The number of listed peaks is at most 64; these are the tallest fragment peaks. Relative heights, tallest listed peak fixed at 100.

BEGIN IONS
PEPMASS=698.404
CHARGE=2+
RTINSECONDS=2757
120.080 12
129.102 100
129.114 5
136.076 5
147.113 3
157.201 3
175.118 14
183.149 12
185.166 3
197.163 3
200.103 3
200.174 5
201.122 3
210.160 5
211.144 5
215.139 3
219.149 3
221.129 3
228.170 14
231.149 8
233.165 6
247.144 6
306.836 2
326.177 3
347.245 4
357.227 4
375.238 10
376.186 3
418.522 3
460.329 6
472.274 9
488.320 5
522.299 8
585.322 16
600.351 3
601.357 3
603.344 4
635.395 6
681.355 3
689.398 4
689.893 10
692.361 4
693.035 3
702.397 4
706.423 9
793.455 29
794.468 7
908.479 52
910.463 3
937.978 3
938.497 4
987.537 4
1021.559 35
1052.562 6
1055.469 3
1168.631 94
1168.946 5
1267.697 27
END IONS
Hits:
1. KVFIDSAITFVR (confidence 0.99)
Elemental formula: C66H106N16O17
Calculated monoisotopic mass: 1394.7922 Da
Matched intensity: 60%
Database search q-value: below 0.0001
Protein match: Probable endochitinase (cht-1, Q11174)
Location: 156-167
Taxon: Caenorhabditis elegans
Observed mass: 1394.793 Da
Matched peaks: y1+ (175.118) | y4+ (522.299) | y6+ (706.423) | y7+ (793.455) | y8+ (908.479) | y9+ (1021.559) | y10+ (1168.631) | y11+ (1267.697) | b2+ (228.170) | b3+ (375.238) | b4+ (488.320) | b5+ (603.344) | b2-H2O+ (210.160) | b2-NH3+ (211.144) | b3-H2O+ (357.227) | a2+ (200.174) | a3+ (347.245) | a4+ (460.329) | precursor-H2O++ (689.398) | precursor-NH3++ (689.893) | int(IT) (215.139) | int(VF-CO) (219.149) | int(VF) (247.144) | int(FID) (376.186) | Imm-F (120.080) | Imm-R (129.114)

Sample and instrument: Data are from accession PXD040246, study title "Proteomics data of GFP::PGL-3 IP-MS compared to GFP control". The sample originates from Caenorhabditis elegans. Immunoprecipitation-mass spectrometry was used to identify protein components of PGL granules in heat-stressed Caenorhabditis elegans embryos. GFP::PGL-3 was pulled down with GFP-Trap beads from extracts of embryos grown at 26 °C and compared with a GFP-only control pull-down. Experimental condition: material: embryos; treatment: heat stress (26 °C); extract: GFP-Trap immunoprecipitation. The digestion used trypsin. Mass spectrometer: Orbitrap Exploris 480. Fragmentation method: HCD.